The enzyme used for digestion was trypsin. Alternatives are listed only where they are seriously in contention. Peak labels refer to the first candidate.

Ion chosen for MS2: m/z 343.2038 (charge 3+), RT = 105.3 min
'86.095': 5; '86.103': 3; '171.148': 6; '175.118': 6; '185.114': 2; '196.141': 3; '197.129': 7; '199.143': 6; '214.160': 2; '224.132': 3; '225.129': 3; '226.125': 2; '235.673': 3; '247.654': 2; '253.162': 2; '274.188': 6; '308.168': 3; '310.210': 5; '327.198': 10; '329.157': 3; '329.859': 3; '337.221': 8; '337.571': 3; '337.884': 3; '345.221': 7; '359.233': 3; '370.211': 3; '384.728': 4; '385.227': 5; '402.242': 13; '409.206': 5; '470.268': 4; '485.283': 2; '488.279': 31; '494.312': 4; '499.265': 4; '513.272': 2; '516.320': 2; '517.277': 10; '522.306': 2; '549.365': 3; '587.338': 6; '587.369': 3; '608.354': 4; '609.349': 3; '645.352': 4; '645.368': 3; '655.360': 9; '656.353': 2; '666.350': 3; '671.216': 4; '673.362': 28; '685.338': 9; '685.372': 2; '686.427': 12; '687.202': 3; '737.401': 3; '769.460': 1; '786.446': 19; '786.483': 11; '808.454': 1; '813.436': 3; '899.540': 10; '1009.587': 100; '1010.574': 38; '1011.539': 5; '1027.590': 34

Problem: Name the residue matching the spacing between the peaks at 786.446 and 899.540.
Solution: The spacing of 113.094 matches leucine or isoleucine (L/I), whose residue mass is 113.084.

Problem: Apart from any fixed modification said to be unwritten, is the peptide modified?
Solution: No reportable modification.

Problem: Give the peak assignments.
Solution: 175.118 is y1 +R; 274.188 is y2 +V; 345.221 is y3 +A; 402.242 is y4 +G; 517.277 is y5 +D; 673.362 is y6 +R; 786.446 is y7 +I; 899.540 is y8 +L; 385.227 is y4-17; 499.265 is y5-18; 655.360 is y6-18; 656.353 is y6-17; 384.728 is y7-18^2+; 224.132 is b2-18; 225.129 is b2-17; 337.221 is b3-18; 494.312 is b4-17; 247.654 is b4-17^2+; 608.354 is b5-18; 609.349 is b5-17; 666.350 is b6-17; 737.401 is b7-17; 214.160 is a2; 1027.590 is p; 329.157 is RDG internal; 86.095 is imm(L/I)

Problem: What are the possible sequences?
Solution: QLIRDGAVR
Match confidence: 0.99

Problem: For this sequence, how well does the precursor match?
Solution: That is an error of -3.7 ppm, since the calculated m/z is 343.2051.